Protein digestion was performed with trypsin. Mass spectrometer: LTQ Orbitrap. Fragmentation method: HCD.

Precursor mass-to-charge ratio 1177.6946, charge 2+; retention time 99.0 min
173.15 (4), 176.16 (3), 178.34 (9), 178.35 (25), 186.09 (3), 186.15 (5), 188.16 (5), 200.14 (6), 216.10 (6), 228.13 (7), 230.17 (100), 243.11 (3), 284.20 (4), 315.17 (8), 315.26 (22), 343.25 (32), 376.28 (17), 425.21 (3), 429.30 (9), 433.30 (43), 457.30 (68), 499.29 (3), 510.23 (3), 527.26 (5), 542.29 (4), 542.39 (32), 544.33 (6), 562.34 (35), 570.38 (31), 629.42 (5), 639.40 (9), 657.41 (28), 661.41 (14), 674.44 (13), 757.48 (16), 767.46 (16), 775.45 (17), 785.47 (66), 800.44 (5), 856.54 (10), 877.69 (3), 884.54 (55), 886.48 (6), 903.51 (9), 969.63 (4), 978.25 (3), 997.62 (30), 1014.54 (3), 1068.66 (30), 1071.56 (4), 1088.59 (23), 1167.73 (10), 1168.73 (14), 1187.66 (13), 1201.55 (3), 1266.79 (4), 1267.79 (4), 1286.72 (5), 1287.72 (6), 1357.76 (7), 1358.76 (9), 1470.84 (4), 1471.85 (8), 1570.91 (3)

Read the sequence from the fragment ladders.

A neutral mass of 2353.375 Da follows from the precursor at m/z 1177.6946 with charge 2+.

y ladder from the C-terminus, baseline water + proton = 19.018:
y1 376.28: +357.26 = K(+229.16)
y2 433.30: +57.02 = G
y3 562.34: +129.04 = E
y4 661.41: +99.07 = V
y5 775.45: +114.04 = N
y6 903.51: +128.06 = Q
y8 1088.59: +185.08 = maybe A + N, or G + Q; order not shown
y9 1187.66: +99.07 = V
y10 1286.72: +99.06 = V
y11 1357.76: +71.04 = A
y12 1470.84: +113.08 = L/I
Remaining mass between the last y ion and MH+: 883.54 = an unassigned stretch

Beginning at a proton (1.007), read the b ions from the N-terminus:
b1 343.25: +342.24 = L/I with the terminal +229.16
b2 457.30: +114.05 = N
b3 570.38: +113.08 = L/I
b4 657.41: +87.03 = S
b5 785.47: +128.06 = Q
b6 884.54: +99.07 = V
b7 997.62: +113.08 = L/I
b8 1068.66: +71.04 = A
b9 1167.73: +99.07 = V
b10 1266.79: +99.06 = V

From these steps alone: [TMT6plex]-LNLSQVLAVV[gap 185.08]QNVEGK[TMT6plex]. L = Leu or Ile.

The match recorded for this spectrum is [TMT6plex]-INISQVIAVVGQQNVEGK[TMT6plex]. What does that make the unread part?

185.08: GQ, 185.080 by calculation
The whole peptide comes to 2353.373 Da, against 2353.375 measured.

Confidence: near certain, 99%
What each peak is:
- int. GQ, 186.09
- int. NI-CO, 200.14
- int. SQ, 216.10
- int. NI, 228.13
- cleaved tag, 230.17
- int. QN, 243.11
- int. VIA, 284.20
- int. NIS, 315.17
- a1, 315.26
- b1, 343.25
- y1, 376.28
- a2, 429.30
- y2, 433.30
- b2, 457.30
- a3, 542.39
- y3-H2O, 544.33
- y3, 562.34
- b3, 570.38
- a4, 629.42
- b4-H2O, 639.40
- b4, 657.41
- y4, 661.41
- a5, 757.48
- b5-H2O, 767.46
- y5, 775.45
- b5, 785.47
- a6, 856.54
- b6, 884.54
- y6-NH3, 886.48
- y6, 903.51
- a7, 969.63
- b7, 997.62
- y7-NH3, 1014.54
- b8, 1068.66
- y8-NH3, 1071.56
- y8, 1088.59
- b9, 1167.73
- b9 isotope, 1168.73
- y9, 1187.66
- b10, 1266.79
- b10 isotope, 1267.79
- y10, 1286.72
- y10 isotope, 1287.72
- y11, 1357.76
- y11 isotope, 1358.76
- y12, 1470.84